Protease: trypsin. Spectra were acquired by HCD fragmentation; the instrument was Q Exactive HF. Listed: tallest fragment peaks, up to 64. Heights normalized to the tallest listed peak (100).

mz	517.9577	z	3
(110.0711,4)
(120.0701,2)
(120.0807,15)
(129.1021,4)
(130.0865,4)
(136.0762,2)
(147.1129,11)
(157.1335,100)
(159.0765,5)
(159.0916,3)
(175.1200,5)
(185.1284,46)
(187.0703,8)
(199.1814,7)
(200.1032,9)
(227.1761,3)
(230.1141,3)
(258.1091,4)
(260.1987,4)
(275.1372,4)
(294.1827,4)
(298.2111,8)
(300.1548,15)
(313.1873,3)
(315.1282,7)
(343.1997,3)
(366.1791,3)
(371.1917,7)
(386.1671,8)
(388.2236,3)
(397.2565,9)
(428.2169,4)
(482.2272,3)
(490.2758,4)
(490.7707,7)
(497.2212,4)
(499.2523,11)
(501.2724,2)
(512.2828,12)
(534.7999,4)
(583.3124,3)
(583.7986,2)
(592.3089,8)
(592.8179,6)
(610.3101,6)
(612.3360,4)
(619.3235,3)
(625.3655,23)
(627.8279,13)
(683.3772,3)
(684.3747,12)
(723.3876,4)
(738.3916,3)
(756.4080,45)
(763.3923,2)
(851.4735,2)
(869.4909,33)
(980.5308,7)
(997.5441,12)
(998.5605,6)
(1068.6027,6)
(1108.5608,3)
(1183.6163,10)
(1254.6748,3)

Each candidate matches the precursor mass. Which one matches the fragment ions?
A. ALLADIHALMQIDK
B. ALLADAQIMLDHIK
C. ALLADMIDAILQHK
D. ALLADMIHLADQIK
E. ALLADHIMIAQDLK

ALLADAQIMLDHIK, listed as B.

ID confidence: 0.99
Fragment matches: y1 (147.11), y2 (260.20), y3 (397.26), y4 (512.28), y5 (625.37), y5++ (313.19), y6 (756.41), y7 (869.49), y8 (997.54), y9 (1068.60), y9++ (534.80), y10 (1183.62), y10++ (592.31), y11 (1254.67), y11++ (627.83), y12++ (684.37), b2 (185.13), b3 (298.21), b7 (683.38), y1-H2O (129.10), y1-NH3 (130.09), y6-H2O (738.39), y7-H2O (851.47), y8-NH3 (980.53), y8-H2O++ (490.28), y8-NH3++ (490.77), y10-H2O++ (583.31), y10-NH3++ (583.80), y11-NH3++ (619.32), a2 (157.13), int AD-CO (159.08), int AD (187.07), int LL-CO (199.18), int AQ (200.10), int LL (227.18), int ADA (258.11), int LAD (300.15), int DAQ (315.13), int LDH (366.18), int LADA (371.19), int ADAQ (386.17), int DAQI (428.22), int MLDH (497.22), imm(H) (110.07)